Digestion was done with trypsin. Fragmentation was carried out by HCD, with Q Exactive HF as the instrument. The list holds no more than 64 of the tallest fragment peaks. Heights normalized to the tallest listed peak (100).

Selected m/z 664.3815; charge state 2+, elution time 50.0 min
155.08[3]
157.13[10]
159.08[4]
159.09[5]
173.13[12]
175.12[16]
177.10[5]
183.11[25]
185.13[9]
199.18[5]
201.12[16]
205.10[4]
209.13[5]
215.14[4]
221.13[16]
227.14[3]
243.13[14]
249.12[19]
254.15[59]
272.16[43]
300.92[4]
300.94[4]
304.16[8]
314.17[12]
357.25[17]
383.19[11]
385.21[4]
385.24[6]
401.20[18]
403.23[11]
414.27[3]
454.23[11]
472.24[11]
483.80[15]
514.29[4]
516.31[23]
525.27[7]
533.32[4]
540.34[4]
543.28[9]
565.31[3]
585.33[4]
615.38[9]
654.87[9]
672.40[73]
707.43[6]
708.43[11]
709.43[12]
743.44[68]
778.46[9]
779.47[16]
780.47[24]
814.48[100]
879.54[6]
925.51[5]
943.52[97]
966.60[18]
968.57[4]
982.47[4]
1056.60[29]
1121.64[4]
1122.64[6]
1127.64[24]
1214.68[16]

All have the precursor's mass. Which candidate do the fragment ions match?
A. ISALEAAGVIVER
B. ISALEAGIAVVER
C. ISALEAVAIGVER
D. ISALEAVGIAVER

A.

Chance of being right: 0.99
Ion assignments: y1 (175.12), y2 (304.16), y3 (403.23), y4 (516.31), y5 (615.38), y6 (672.40), y7 (743.44), y8 (814.48), y9 (943.52), y10 (1056.60), y11 (1127.64), y12 (1214.68), b2 (201.12), b3 (272.16), b4 (385.24), b5 (514.29), b6 (585.33), y9-18 (925.51), b2-18 (183.11), b3-18 (254.15), a2 (173.13), a4 (357.25), int. AL-28 (157.13), int. SA (159.08), int. AL (185.13), int. LE-28 (215.14), int. LE (243.13), int. ALE (314.17), int. ALEA (385.21), int. SALE (401.20)